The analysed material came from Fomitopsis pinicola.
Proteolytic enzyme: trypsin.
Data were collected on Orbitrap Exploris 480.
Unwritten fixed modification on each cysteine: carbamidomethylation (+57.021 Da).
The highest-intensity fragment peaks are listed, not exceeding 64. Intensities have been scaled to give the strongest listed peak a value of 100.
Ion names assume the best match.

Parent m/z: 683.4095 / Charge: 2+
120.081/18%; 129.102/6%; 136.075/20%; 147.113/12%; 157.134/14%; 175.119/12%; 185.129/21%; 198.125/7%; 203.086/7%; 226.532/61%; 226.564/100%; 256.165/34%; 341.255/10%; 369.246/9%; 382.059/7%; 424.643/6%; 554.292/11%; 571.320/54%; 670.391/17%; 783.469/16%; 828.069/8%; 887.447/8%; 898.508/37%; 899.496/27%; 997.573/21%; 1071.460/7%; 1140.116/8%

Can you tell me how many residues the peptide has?
A total of 13 residues.

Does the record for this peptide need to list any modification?
None.

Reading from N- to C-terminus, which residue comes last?
Arginine (R)

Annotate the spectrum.
m/z 175.119: y_1
m/z 571.320: y_5
m/z 670.391: y_6
m/z 783.469: y_7
m/z 898.508: y_8
m/z 997.573: y_9
m/z 185.129: b_2
m/z 256.165: b_3
m/z 369.246: b_4
m/z 554.292: y_5-NH3
m/z 157.134: a_2
m/z 341.255: a_4

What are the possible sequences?
LAALVDIVPPTTR - 99%

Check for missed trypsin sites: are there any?
Zero missed sites.

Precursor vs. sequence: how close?
Using the theoretical m/z of 683.4087, one obtains an error of +1.2 ppm.

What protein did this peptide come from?
Mitochondrial import translocase, subunit Tom22 (DAEQUDRAFT_740968, A0A165LWB7, Daedalea quercina), residues 50 to 62; number of other genes with the same peptide: 1.